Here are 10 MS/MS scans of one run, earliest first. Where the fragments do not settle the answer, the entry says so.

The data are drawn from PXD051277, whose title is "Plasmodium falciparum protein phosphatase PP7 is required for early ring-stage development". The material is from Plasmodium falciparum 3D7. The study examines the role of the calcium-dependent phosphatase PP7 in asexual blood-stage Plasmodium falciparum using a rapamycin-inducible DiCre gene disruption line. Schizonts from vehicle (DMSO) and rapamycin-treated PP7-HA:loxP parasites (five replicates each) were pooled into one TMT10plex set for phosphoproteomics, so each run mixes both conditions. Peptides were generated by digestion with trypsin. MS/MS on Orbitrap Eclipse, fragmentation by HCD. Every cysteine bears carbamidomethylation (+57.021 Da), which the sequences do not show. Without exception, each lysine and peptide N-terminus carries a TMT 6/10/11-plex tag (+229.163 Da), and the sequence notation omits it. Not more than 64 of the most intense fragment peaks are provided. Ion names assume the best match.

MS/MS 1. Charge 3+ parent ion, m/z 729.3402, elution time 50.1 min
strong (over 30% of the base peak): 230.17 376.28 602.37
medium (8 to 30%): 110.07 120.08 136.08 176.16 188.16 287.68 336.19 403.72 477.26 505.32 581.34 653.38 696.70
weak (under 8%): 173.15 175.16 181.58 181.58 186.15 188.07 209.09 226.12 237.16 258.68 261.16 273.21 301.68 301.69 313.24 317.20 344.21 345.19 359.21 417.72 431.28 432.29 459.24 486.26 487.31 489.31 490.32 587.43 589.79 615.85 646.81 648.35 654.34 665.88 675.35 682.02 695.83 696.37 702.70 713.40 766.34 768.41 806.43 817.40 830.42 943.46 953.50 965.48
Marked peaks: 376.28 [y1 +K] | 505.32 [y2 +E] | 602.37 [y3 +P] | 301.69 [y3²⁺] | 317.20 [b1 +S] | 237.16 [b2²⁺ +R] | 301.68 [b3²⁺ +E] | 487.31 [y2-H2O] | 713.40 [y4-H2O] | 336.19 [b4-H3PO4²⁺] | 417.72 [b5-H3PO4²⁺] | 120.08 [imm F] | 136.08 [imm Y] | 230.17 [tag ion]
Sequence: SRES(+79.97)YFM(+15.99)NNEPEK at M+1 70% or anything else 30%

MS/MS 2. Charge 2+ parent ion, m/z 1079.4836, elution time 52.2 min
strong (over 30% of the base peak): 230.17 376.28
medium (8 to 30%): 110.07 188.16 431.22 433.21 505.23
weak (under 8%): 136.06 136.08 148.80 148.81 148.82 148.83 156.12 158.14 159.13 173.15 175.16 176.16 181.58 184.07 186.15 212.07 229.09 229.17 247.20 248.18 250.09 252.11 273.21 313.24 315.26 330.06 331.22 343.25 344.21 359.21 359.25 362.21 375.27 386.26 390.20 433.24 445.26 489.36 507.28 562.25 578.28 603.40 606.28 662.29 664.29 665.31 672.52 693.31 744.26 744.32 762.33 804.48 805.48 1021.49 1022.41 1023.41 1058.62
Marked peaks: 376.28 [y1 +K] | 489.36 [y2 +I] | 603.40 [y3 +N] | 804.48 [y5 +SN] | 390.20 [b1 +C] | 505.23 [b2 +D] | 606.28 [b3 +T] | 693.31 [b4 +S] | 359.25 [y1-NH3] | 762.33 [b5-H2O] | 362.21 [a1] | 578.28 [a3] | 665.31 [a4] | 136.08 [imm Y] | 230.17 [tag ion] | 805.48 [y5 M+1]
Sequence: CDTSSY(+79.97)DNTSNNIK at M+1 45% or CDTSS(+79.97)YDNTSNNIK at M+1 30% or CDTSSYDNT(+79.97)SNNIK at M+1 10%
The peaks do not settle the modification site.

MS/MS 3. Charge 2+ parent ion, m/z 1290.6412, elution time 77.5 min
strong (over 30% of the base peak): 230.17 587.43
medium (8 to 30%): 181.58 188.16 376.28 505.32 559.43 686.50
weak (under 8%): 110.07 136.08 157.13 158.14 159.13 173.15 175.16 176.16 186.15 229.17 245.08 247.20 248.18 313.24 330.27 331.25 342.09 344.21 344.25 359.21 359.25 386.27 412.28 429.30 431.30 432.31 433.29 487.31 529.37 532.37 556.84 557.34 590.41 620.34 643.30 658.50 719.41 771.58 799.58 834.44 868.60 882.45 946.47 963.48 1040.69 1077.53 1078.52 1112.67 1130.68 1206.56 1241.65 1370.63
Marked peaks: 376.28 [y1 +K] | 505.32 [y2 +E] | 620.34 [y3 +D] | 719.41 [y4 +V] | 834.44 [y5 +D] | 963.48 [y6 +E] | 1077.53 [y7 +N] | 1206.56 [y8 +E] | 587.43 [b1 +K] | 686.50 [b2 +V] | 799.58 [b3 +I] | 359.25 [y1-NH3] | 487.31 [y2-H2O] | 868.60 [b4-H3PO4] | 1112.67 [b6-H3PO4] | 559.43 [a1] | 658.50 [a2] | 771.58 [a3] | 245.08 [int(ED)] | 136.08 [imm Y] | 230.17 [tag ion] | 1078.52 [y7 M+1]
Sequence: KVIS(+79.97)EDYENEDVDEK at M+1 80% or KVISEDY(+79.97)ENEDVDEK at M+1 20%
The peaks do not settle the modification site.

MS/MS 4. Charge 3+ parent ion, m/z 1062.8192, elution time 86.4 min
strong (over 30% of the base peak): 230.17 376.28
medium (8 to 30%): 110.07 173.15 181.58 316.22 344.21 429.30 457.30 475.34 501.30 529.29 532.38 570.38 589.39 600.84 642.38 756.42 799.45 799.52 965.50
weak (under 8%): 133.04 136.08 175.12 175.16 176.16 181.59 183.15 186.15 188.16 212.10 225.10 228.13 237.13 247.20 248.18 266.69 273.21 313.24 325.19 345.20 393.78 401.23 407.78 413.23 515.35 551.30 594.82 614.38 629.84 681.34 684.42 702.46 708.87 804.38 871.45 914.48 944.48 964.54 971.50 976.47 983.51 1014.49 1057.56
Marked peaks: 376.28 [y1 +K] | 475.34 [y2 +V] | 589.39 [y3 +N] | 799.52 [y5 +PL] | 401.23 [b2 +GN] | 529.29 [b3 +Q] | 642.38 [b4 +I] | 756.42 [b5 +N] | 871.45 [b6 +D] | 501.30 [a3] | 614.38 [a4] | 325.19 [int(PLN)] | 133.04 [imm C(cam)] | 230.17 [tag ion]
Sequence: GNQINDS(+79.97)NGCTNIGECNNDPLNVK at M+1 65% or GNQINDSNGCT(+79.97)NIGECNNDPLNVK at M+1 20% or anything else 15%
The peaks do not settle the modification site.

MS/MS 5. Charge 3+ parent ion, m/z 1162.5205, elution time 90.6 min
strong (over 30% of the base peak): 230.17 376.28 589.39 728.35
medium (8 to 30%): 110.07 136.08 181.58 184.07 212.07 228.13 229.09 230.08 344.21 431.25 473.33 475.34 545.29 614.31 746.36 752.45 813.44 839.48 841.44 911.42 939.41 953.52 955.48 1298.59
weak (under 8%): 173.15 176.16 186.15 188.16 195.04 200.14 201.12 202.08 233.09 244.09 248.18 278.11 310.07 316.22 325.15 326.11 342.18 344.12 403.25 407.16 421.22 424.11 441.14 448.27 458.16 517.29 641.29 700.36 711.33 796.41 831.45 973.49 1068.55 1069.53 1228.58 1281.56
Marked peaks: 376.28 [y1 +K] | 475.34 [y2 +V] | 589.39 [y3 +N] | 752.45 [y4 +Y] | 839.48 [y5 +S] | 953.52 [y6 +N] | 1068.55 [y7 +D] | 1228.58 [y8 +C] | 344.21 [b1 +N] | 431.25 [b2 +S] | 545.29 [b3 +N] | 939.41 [b6 +S(+79.97)NI] | 614.31 [b4-H3PO4] | 728.35 [b5-H3PO4] | 841.44 [b6-H3PO4] | 955.48 [b7-H3PO4] | 1069.53 [b8-H3PO4] | 1298.59 [b10-H3PO4] | 316.22 [a1] | 403.25 [a2] | 517.29 [a3] | 911.42 [a6] | 184.07 [int(SN-H2O)] | 200.14 [int(NI-CO)] | 202.08 [int(SN)] | 228.13 [int(NI)] | 229.09 [int(NN)] | 230.08 [int(ND)] | 244.09 [int(NE)] | 278.11 [int(YN)] | 342.18 [int(NIN)] | 344.12 [int(NND)] | 407.16 [int(YNE)] | 458.16 [int(NNND)] | 136.08 [imm Y] | 230.17 [tag ion]
Sequence: NSNS(+79.97)NINNNDINNIYNECDNSYNVK at M+1 90%

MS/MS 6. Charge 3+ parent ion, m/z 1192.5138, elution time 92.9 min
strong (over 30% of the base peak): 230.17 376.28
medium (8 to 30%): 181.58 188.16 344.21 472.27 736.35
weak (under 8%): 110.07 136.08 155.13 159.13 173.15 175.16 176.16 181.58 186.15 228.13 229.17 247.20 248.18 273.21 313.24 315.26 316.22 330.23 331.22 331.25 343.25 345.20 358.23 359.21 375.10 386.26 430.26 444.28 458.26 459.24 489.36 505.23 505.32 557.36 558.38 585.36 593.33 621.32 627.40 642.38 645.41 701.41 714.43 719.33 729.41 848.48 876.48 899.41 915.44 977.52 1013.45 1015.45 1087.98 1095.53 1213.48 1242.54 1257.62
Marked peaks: 376.28 [y1 +K] | 489.36 [y2 +L] | 505.23 [y6²⁺] | 344.21 [b1 +N] | 458.26 [b2 +N] | 621.32 [b3 +Y] | 736.35 [b4 +D] | 899.41 [b5 +Y] | 1013.45 [b6 +N] | 558.38 [y3-H3PO4] | 645.41 [y4-H3PO4] | 719.33 [b4-NH3] | 316.22 [a1] | 430.26 [a2] | 593.33 [a3] | 136.08 [imm Y] | 230.17 [tag ion]
Sequence: NNYDYNNNKNDDDDS(+79.97)INVS(+79.97)SS(+79.97)LK 55% or NNYDYNNNKNDDDDS(+79.97)INVS(+79.97)S(+79.97)SLK 25% or NNYDYNNNKNDDDDSINVS(+79.97)S(+79.97)S(+79.97)LK 5%
The peaks do not settle the modification site.

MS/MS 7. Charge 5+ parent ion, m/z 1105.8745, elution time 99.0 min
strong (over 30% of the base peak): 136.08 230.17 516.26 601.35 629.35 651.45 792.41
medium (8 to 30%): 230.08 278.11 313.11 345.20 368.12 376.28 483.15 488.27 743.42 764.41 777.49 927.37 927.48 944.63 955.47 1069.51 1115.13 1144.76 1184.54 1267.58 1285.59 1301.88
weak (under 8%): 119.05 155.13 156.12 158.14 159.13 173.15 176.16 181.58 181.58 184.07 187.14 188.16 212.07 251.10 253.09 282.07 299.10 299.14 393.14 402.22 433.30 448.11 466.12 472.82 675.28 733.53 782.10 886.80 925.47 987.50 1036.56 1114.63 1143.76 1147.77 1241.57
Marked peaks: 376.28 [y1 +K] | 733.53 [y2 +K] | 944.63 [y4 +PN] | 472.82 [y4²⁺] | 1301.88 [y5 +K] | 651.45 [y5²⁺] | 777.49 [y7²⁺ +HD] | 345.20 [b1 +D] | 402.22 [b2 +G] | 516.26 [b3 +N] | 629.35 [b4 +I] | 792.41 [b5 +Y] | 955.47 [b6 +Y] | 1069.51 [b7 +N] | 1184.54 [b8 +D] | 1285.59 [b9 +T] | 1114.63 [y13-H3PO4²⁺] | 1267.58 [b9-H2O] | 488.27 [a3] | 601.35 [a4] | 764.41 [a5] | 927.48 [a6] | 230.08 [int(ND)] | 253.09 [int(DH)] | 278.11 [int(YN)] | 368.12 [int(DHD)] | 393.14 [int(YND)] | 136.08 [imm Y] | 230.17 [tag ion] | 1115.13 [y13-H3PO4²⁺ M+1]
Sequence: DGNIYYNDTINDS(+79.97)S(+79.97)NDDYGEDEADDGYNS(+79.97)RDHDKPNKK 30% or DGNIYYNDTINDS(+79.97)SNDDY(+79.97)GEDEADDGYNS(+79.97)RDHDKPNKK 15% or DGNIYYNDTINDSS(+79.97)NDDY(+79.97)GEDEADDGYNS(+79.97)RDHDKPNKK 15% or anything else 40%
The peaks do not settle the modification site.

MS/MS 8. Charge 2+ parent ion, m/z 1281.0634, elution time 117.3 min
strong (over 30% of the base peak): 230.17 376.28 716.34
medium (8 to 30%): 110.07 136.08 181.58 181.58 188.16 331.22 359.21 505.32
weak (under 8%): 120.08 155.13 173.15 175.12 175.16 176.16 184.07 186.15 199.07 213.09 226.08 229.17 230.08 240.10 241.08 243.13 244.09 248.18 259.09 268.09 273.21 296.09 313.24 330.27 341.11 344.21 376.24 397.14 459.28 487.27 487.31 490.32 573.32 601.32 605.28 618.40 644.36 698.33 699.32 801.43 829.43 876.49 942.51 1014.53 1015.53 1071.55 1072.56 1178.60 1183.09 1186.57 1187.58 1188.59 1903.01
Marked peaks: 376.28 [y1 +K] | 505.32 [y2 +E] | 618.40 [y3 +I] | 876.49 [y5 +EE] | 359.21 [b1 +E] | 487.27 [b2 +Q] | 601.32 [b3 +N] | 716.34 [b4 +D] | 829.43 [b5 +I] | 942.51 [b6 +L] | 1071.55 [b7 +E] | 1186.57 [b8 +D] | 487.31 [y2-H2O] | 698.33 [b4-H2O] | 699.32 [b4-NH3] | 331.22 [a1] | 459.28 [a2] | 573.32 [a3] | 801.43 [a5] | 136.08 [imm Y] | 230.17 [tag ion] | 1072.56 [b7 M+1] | 1187.58 [b8 M+1] | 1188.59 [b8 M+2]
Sequence: EQNDILEDY(+79.97)SS(+79.97)EEIEK at M+2 45% or EQNDILEDY(+79.97)S(+79.97)SEEIEK at M+2 35% or EQNDILEDYS(+79.97)S(+79.97)EEIEK at M+2 20%
The peaks do not settle the modification site.

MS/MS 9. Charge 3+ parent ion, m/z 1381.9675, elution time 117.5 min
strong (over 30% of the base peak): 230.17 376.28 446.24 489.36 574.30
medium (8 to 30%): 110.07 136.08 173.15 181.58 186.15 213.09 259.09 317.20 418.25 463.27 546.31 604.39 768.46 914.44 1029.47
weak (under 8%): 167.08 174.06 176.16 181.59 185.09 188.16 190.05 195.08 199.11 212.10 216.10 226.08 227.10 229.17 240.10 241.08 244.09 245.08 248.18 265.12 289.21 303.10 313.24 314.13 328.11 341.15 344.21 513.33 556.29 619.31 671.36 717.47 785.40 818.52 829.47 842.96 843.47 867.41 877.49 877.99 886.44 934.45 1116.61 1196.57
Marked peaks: 376.28 [y1 +K] | 489.36 [y2 +I] | 604.39 [y3 +D] | 717.47 [y4 +L] | 818.52 [y5 +T] | 317.20 [b1 +S] | 446.24 [b2 +E] | 574.30 [b3 +Q] | 671.36 [b4 +P] | 785.40 [b5 +N] | 914.44 [b6 +E] | 1029.47 [b7 +N(+0.98)] | 1116.61 [y8-H2O] | 556.29 [b3-H2O] | 289.21 [a1] | 418.25 [a2] | 546.31 [a3] | 886.44 [a6] | 212.10 [int(PN)] | 216.10 [int(NE-CO)] | 226.08 [int(NE-H2O)] | 244.09 [int(NE)] | 245.08 [int(EN(+0.98))] | 341.15 [int(PNE)] | 136.08 [imm Y] | 230.17 [tag ion]
Sequence: SEQPNEN(+0.98)GNENY(+79.97)MIDDLPS(+79.97)NKSNDTLDIK at M+1 70% or SEQPNENGNENYMIDDLPS(+79.97)NKS(+79.97)NDTLDIK at M+2 10% or SEQPNENGNENY(+79.97)MIDDLPSNKS(+79.97)NDTLDIK at M+2 5% or anything else 15%

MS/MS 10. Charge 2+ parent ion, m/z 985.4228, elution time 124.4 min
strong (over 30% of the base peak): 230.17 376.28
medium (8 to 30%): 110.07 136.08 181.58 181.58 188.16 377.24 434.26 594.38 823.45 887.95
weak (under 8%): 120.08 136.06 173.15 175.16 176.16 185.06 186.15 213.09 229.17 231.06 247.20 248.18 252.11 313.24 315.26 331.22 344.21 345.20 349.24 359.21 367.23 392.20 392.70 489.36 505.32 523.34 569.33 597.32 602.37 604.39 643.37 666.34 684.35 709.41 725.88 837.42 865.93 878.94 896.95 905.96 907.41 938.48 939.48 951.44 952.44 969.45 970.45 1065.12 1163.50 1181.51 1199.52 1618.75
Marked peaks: 376.28 [y1 +K] | 523.34 [y2 +F] | 594.38 [y3 +A] | 709.41 [y4 +D] | 823.45 [y5 +N] | 938.48 [y6 +N(+0.98)] | 377.24 [b1 +F] | 434.26 [b2 +G] | 597.32 [b3 +Y] | 684.35 [b4 +S] | 666.34 [b4-H2O] | 349.24 [a1] | 569.33 [a3] | 120.08 [imm F] | 136.08 [imm Y] | 230.17 [tag ion]
Sequence: FGYST(+79.97)S(+79.97)N(+0.98)NDAFK 85% or anything else 15%